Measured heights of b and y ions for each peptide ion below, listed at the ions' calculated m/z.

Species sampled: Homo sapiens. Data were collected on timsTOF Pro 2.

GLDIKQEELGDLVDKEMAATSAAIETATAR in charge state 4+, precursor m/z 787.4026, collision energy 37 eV
286.14 | 1000 "b3"
399.22 | 346 "b4"
418.24 | 103 "y4"
519.29 | 607 "y5"
599.80 | 542 "b11++"
648.33 | 1000 "y6"
761.42 | 299 "y7"
763.39 | 103 "b14++"
832.45 | 383 "y8"
990.52 | 215 "y10"
993.00 | 365 "b18++"
1122.56 | 103 "b21++"
1162.61 | 271 "y12"

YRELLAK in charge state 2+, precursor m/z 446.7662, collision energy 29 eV
320.17 | 211 "b2"
331.23 | 308 "y3"
449.21 | 631 "b3"
562.30 | 1000 "b4"
675.38 | 812 "b5"
729.46 | 83 "y6"
746.42 | 353 "b6"

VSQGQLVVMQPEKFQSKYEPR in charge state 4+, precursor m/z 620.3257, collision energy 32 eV
401.21 | 748 "y3"
500.25 | 211 "b5"
527.77 | 1000 "y8++"
564.28 | 263 "y4"
591.82 | 600 "y9++"
613.33 | 442 "b6"
692.37 | 105 "y5"
704.86 | 295 "y11++"
712.40 | 579 "b7"
768.89 | 284 "y12++"
779.40 | 631 "y6"
834.41 | 453 "y13++"
883.95 | 653 "y14++"
907.46 | 379 "y7"
933.48 | 505 "y15++"
1054.53 | 242 "y8"
1182.63 | 105 "y9"
1408.72 | 253 "y11"
1667.82 | 242 "y13"

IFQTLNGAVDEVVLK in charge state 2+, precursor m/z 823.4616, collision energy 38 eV
261.16 | 200 "b2"
359.27 | 192 "y3"
389.22 | 161 "b3"
490.27 | 469 "b4"
603.35 | 315 "b5"
702.40 | 400 "y6"
717.39 | 77 "b6"
774.41 | 261 "b7"
801.47 | 215 "y7"
845.45 | 192 "b8"
872.51 | 423 "y8"
929.53 | 1000 "y9"
1043.57 | 269 "y10"
1059.55 | 77 "b10"
1156.66 | 177 "y11"
1188.59 | 192 "b11"
1257.70 | 315 "y12"
1385.76 | 431 "y13"

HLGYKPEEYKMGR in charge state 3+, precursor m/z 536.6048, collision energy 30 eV
308.17 | 533 "b3"
348.70 | 355 "b6++"
363.18 | 150 "y3"
456.72 | 495 "y7++"
471.24 | 187 "b4"
491.28 | 196 "y4"
505.24 | 691 "y8++"
569.29 | 570 "y9++"
654.34 | 1000 "y5"
679.33 | 598 "y11++"
735.87 | 589 "y12++"
783.38 | 477 "y6"
912.42 | 421 "y7"
1009.48 | 486 "y8"

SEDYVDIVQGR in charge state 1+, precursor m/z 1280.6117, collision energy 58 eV
459.27 | 1000 "y4"
572.35 | 676 "y5"
687.38 | 147 "y6"
949.51 | 618 "y8"
1064.54 | 779 "y9"
1106.50 | 588 "b10"

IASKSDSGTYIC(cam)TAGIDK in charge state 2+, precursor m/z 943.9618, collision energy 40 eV
262.14 | 672 "y2"
400.26 | 866 "b4"
487.29 | 164 "b5"
503.28 | 672 "y5"
602.31 | 1000 "b6"
604.33 | 373 "y6"
689.35 | 492 "b7"
746.37 | 149 "b8"
764.36 | 597 "y7"
877.44 | 149 "y8"
1010.48 | 299 "b10"
1040.51 | 612 "y9"
1198.58 | 179 "y11"
1283.59 | 1000 "b12"
1285.61 | 463 "y12"
1455.68 | 149 "b14"
1487.67 | 164 "y14"
1625.78 | 597 "b16"

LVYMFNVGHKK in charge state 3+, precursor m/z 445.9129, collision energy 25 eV
275.21 | 136 "y2"
412.27 | 136 "y3"
469.29 | 307 "y4"
480.76 | 523 "y8++"
562.29 | 773 "y9++"
568.36 | 591 "y5"
682.40 | 580 "y6"
829.47 | 432 "y7"
960.51 | 1000 "y8"
1123.57 | 250 "y9"

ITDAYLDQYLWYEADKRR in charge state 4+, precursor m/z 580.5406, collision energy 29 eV
330.17 | 386 "b3"
387.71 | 521 "y6++"
401.20 | 412 "b4"
459.32 | 504 "y3"
469.25 | 1000 "y7++"
562.29 | 580 "y8++"
564.27 | 227 "b5"
618.83 | 202 "y9++"
677.35 | 92 "b6"
700.36 | 563 "y10++"
764.39 | 185 "y11++"
774.42 | 202 "y6"
878.44 | 538 "y13++"

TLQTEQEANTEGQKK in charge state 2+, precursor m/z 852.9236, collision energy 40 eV
403.27 | 1000 "y3"
573.29 | 275 "b5"
690.38 | 122 "y6"
804.42 | 571 "y7"
875.46 | 112 "y8"
1004.50 | 388 "y9"
1132.56 | 296 "y10"
1261.60 | 133 "y11"